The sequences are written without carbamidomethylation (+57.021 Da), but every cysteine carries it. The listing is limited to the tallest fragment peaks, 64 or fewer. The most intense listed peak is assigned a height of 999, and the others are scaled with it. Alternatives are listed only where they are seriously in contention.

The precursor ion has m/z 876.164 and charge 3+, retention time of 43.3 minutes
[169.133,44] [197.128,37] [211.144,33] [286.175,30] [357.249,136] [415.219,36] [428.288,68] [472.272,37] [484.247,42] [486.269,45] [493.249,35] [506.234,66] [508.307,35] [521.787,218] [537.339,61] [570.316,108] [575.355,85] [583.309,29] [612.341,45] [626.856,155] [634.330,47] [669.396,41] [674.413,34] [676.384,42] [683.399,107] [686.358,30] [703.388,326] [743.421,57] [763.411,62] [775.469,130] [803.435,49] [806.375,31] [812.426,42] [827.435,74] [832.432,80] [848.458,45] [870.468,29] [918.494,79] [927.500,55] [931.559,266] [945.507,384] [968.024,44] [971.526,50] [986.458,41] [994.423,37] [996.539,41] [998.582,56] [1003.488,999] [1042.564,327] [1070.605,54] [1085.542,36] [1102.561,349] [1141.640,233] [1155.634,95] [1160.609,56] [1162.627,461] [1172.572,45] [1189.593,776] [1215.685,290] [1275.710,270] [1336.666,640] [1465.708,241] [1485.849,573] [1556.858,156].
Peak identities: 357.25 y3, 428.29 y4, 575.36 y5, 674.41 y6, 775.47 y7, 931.56 y9, 1162.63 y11, 1275.71 y12, 1485.85 y14, 743.42 y14^2, 1556.86 y15, 1215.69 y23^2, 197.13 b2, 508.31 b5, 1070.61 b10, 1141.64 b11, 676.38 b13^2, 848.46 b16^2, 968.02 b19-H2O^2, 169.13 a2, 506.23 int PEHAA, 537.34 int PPTLK
Proposed sequence: VPPTLKPEHAAPLLCAGVTVFAPLK
How sure: 99%
Modifications: only the fixed ones; Elemental formula: C123H200N30O31S; Share of listed intensity explained: 35%; Cleavages seen: 12 of 24; Protein match: Enoyl reductase (ER) domain-containing protein (PPAR00522_LOCUS15430, A0A7S0VAU5); Position in protein: 218-242; Measured neutral mass: 2625.470 Da

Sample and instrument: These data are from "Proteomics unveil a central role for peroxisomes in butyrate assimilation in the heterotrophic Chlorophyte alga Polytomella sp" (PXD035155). Source species: Polytomella sp. SAG 198.80. Proteins were proteolysed with trypsin. Instrument used: Q Exactive HF.